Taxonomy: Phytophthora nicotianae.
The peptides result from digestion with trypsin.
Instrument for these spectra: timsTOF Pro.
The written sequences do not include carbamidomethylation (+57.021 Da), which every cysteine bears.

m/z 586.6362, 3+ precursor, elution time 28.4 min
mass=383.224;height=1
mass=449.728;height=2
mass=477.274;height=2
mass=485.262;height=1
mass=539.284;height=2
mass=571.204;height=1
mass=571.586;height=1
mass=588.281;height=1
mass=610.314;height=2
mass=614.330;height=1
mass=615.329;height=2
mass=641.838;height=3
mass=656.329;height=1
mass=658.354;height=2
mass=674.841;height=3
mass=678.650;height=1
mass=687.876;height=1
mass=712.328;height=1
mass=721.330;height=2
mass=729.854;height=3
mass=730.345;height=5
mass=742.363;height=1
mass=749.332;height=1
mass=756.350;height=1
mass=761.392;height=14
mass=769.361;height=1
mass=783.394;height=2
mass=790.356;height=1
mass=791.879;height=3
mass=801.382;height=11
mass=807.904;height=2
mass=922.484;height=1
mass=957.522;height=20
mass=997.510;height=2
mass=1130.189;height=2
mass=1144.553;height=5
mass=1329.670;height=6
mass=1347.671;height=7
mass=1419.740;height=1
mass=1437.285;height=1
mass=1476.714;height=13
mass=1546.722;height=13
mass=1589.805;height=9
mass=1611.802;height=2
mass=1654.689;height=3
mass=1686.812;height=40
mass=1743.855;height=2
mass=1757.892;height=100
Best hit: APLEQFDPVFHTTQK 0.99
Modified residues: none | Elemental formula: C81H120N20O24 | Error: +4.7 ppm | Explained intensity: 68% | Bonds covered: 10 of 14 | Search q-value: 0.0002 | Stretches of unproven order: A1-P2, F6-D7, P8-V9
Interpreted peaks: {"477.274": "y4", "539.284": "b5", "610.314": "y10^2", "614.330": "y5", "729.854": "y12-H2O^2", "730.345": "y12-NH3^2", "742.363": "b13^2", "761.392": "y6", "801.382": "b7", "957.522": "y8", "997.510": "b9", "1144.553": "b10", "1329.670": "y11-H2O", "1347.671": "y11", "1476.714": "y12", "1589.805": "y13", "1611.802": "b14", "1757.892": "precursor"}